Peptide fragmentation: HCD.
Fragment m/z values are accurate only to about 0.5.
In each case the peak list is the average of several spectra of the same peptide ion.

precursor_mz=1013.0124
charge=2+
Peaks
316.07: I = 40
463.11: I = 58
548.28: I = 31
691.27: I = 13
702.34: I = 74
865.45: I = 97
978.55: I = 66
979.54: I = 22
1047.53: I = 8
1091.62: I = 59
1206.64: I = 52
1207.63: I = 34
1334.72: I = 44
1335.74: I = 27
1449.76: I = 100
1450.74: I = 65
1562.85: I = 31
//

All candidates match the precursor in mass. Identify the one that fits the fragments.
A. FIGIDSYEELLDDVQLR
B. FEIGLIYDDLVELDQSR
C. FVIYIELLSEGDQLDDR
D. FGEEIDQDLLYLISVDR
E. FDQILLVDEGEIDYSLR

D

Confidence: 99%
Peak labels: 316.07 = b3-18 | 463.11 = b4 | 548.28 = a5 | 691.27 = b6 | 702.34 = y6 | 865.45 = y7 | 978.55 = y8 | 979.54 = y8 iso1 | 1047.53 = b9 | 1091.62 = y9 | 1206.64 = y10 | 1207.63 = y10 iso1 | 1334.72 = y11 | 1335.74 = y11 iso1 | 1449.76 = y12 | 1450.74 = y12 iso1 | 1562.85 = y13